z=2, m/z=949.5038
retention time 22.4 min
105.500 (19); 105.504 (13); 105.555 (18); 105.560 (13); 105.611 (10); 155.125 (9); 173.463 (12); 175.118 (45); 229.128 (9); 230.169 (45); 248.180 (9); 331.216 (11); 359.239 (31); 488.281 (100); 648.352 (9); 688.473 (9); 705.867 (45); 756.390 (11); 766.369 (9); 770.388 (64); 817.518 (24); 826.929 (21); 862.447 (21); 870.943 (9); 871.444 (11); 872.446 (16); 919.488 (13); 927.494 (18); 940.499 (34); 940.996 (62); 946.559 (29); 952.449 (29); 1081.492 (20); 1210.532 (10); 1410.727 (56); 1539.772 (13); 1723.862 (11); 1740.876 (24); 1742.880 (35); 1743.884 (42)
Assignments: 175.12 y1, 229.13 y2-NH3, 230.17 whole tag, 331.22 b1, 359.24 y3, 488.28 y4, 648.35 b6 2+, 688.47 b2, 705.87 b7 2+, 766.37 y6, 770.39 b8 2+, 817.52 b3, 826.93 b9 2+, 862.45 b10 2+, 940.50 prec-H2O 2+, 941.00 prec-NH3 2+, 946.56 b4, 952.45 y7, 1081.49 y8, 1210.53 y9, 1410.73 b7, 1539.77 b8
Rank 1: (tmt)-TK(tmt)EEWYDEIAR (prob. 0.99)
Theoretical neutral mass: 1896.9987 Da | Precursor mass error: -3.0 ppm | Matched intensity: 70% | Cleavages seen: 10 of 10 | Order taken from the database: none

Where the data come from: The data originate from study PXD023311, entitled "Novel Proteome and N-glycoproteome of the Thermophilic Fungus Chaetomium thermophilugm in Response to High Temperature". Taxonomy: Thermochaetoides thermophila. Recorded for this sample: strain: CGMCC 3.17990; material: mycelium; medium: CCM medium; time: 3 days growth; temperature: 30, 50 and 55 °C mixed in one TMT set; fraction: 11. Peptides were generated by digestion with trypsin. MS2 spectra: HCD, acquired on Q Exactive Plus.